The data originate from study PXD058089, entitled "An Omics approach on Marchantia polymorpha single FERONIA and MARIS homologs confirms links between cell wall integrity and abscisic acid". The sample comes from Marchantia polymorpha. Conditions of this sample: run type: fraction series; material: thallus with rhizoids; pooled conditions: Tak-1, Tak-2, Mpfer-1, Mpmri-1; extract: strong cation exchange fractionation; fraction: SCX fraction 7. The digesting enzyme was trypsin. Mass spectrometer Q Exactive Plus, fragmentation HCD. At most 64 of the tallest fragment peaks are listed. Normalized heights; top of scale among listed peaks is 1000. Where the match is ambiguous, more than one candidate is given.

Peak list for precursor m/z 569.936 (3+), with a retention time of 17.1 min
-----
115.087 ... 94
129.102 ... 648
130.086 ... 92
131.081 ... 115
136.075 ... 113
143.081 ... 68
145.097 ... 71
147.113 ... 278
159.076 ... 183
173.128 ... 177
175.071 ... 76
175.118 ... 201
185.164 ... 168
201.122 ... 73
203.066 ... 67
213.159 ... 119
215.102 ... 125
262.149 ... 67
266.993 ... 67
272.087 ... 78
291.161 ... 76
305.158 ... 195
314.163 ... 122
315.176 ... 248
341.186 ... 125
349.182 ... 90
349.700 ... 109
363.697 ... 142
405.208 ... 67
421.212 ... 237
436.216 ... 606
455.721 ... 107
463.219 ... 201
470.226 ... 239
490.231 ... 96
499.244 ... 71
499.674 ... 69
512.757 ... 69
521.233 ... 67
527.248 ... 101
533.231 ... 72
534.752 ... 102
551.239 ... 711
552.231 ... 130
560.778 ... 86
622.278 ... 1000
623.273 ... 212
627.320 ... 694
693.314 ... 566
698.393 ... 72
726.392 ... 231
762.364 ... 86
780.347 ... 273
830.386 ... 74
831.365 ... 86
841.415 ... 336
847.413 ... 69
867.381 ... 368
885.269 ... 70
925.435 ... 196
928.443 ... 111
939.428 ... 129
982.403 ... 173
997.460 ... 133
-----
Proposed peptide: SARPSQVDSSAADSSSR
P(correct): 99%
Modifications: none | Elemental formula: C65H110N24O30 | Cleavages seen: 13 of 16 | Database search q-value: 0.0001
Identified fragments:
622.278 y6
551.239 y5
627.320 b6
436.216 y4
693.314 y7
867.381 y9
841.415 b8
780.347 y8
315.176 b3
421.212 b8^2
726.392 b7
175.118 y1
305.158 b6-H2O^2
159.076 b2
982.403 y10
363.697 b7^2
997.460 b10-H2O
215.102 internal VD
314.163 b6^2
131.081 a2
928.443 b9
455.721 b9-H2O^2
534.752 b11-H2O^2
527.248 internal PSQVD
115.087 internal AA-CO
349.182 y3
175.071 internal SS
533.231 y5-H2O
698.393 a7
499.244 b10-H2O^2
143.081 internal AA
262.149 y2
203.066 internal DS